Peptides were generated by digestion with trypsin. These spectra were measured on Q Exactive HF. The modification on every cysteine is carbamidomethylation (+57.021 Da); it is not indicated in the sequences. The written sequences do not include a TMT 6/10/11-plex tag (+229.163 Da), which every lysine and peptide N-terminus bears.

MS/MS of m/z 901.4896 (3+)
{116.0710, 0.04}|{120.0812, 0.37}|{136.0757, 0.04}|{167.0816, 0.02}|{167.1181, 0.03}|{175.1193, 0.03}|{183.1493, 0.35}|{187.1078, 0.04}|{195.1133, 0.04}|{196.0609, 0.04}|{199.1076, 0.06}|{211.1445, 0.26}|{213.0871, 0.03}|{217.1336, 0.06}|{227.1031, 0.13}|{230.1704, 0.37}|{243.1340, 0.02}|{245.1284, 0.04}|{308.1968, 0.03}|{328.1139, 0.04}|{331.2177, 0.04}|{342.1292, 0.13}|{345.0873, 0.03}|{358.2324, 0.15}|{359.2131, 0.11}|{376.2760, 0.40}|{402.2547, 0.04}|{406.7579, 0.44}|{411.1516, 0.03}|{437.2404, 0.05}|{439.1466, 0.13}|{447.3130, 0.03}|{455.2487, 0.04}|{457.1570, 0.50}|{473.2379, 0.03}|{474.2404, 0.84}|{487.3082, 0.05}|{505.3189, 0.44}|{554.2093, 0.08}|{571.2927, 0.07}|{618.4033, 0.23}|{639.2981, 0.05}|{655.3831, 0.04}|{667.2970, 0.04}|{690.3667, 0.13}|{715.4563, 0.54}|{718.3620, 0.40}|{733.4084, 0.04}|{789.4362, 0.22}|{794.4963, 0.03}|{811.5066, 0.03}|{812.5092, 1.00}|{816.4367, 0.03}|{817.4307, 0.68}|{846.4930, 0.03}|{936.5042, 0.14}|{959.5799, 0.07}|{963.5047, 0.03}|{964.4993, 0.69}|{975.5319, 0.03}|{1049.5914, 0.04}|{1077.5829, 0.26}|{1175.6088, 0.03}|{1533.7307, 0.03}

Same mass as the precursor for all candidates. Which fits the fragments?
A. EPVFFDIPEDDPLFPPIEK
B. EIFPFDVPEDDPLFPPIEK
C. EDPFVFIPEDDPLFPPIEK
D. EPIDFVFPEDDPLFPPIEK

Answer: C
Counting the matched b and y ions gives 12 for A, 11 for B, 16 for C and 12 for D.

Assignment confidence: 99%
Fragment annotation: {"Imm-F": 120.08, "internal PP-CO": 167.12, "internal IP-CO": 183.15, "internal PP": 195.11, "internal PE-CO": 199.11, "internal IP": 211.14, "internal DP": 213.09, "internal PF-CO": 217.13, "internal PE": 227.10, "tag ion": 230.17, "internal IE": 243.13, "internal PF": 245.13, "internal PPI": 308.20, "internal DDP": 328.11, "a1": 331.22, "internal PED": 342.13, "y4++": 358.23, "b1": 359.21, "y1": 376.28, "y5++": 406.76, "internal PPIE": 437.24, "internal PEDD": 457.16, "internal DPLF": 473.24, "b2": 474.24, "y2-H2O": 487.31, "y2": 505.32, "internal PEDDP": 554.21, "b3": 571.29, "y3": 618.40, "internal PEDDPL": 667.30, "a4": 690.37, "y4": 715.46, "b4": 718.36, "a5": 789.44, "y5-H2O": 794.50, "y5": 812.51, "b5": 817.43, "a6": 936.50, "y6": 959.58, "b6": 964.50, "a7": 1049.59, "b7": 1077.58, "b11": 1533.73}